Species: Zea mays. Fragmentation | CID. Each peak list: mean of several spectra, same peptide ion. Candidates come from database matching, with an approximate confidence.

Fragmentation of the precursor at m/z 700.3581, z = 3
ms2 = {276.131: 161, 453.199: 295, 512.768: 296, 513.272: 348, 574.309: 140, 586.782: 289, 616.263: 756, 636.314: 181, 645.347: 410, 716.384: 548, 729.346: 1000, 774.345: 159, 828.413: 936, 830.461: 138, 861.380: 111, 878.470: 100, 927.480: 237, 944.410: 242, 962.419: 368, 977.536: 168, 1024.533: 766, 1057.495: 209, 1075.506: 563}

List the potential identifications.
FQVFHDSTLPVVLYYDR - very strong, 99%

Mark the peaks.
453.199 -> y3, 616.263 -> y4, 729.346 -> y5, 828.413 -> y6, 927.480 -> y7, 1024.533 -> y8, 512.768 -> y8^2, 276.131 -> b2, 774.345 -> b6, 861.380 -> b7, 962.419 -> b8, 1075.506 -> b9, 586.782 -> b10^2, 636.314 -> b11^2, 944.410 -> b8-H2O, 1057.495 -> b9-H2O, 513.272 -> y8^2 M+1